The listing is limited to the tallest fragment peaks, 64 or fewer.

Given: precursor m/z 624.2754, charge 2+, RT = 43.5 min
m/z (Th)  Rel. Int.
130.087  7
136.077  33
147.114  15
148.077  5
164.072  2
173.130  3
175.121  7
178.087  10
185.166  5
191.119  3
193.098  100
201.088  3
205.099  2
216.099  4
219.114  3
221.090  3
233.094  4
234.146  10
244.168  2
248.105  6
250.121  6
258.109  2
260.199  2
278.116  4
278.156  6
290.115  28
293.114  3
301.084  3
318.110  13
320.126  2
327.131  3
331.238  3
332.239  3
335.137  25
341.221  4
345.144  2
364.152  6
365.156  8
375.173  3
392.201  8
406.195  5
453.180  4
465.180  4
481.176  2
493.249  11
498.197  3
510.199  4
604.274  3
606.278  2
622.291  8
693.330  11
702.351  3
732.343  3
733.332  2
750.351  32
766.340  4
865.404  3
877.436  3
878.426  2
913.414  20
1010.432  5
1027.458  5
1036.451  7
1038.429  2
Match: [Carbamidomethyl]-YNYGAETNMK (70%) or anything else (30%)
Peak assignments:
y1 +K: 147.114
y2 +M: 278.156
y3 +N: 392.201
y4 +T: 493.249
y5 +E: 622.291
y6 +A: 693.330
y7 +G: 750.351
y8 +Y: 913.414
y9 +N: 1027.458
b2 +[Carbamidomethyl]-YN: 335.137
b3 +Y: 498.197
y1-NH3: 130.087
y3-NH3: 375.173
y5-H2O: 604.274
y7-H2O: 732.343
y9-NH3: 1010.432
b2-NH3: 318.110
b3-NH3: 481.176
a1: 193.098
internal-AE: 201.088
internal-TN: 216.099
internal-NY-CO: 250.121
internal-GAE: 258.109
internal-NY: 278.116
internal-ETN-H2O: 327.131
internal-ETN: 345.144
immonium Y: 136.077

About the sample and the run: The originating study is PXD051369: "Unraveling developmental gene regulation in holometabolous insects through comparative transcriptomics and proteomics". This one is from Bombyx mori. The sample: material: whole animal; time: egg, freshly laid (white); stage: egg. Proteolysis: trypsin. The spectra come from Orbitrap Exploris 480, and fragmentation was by HCD.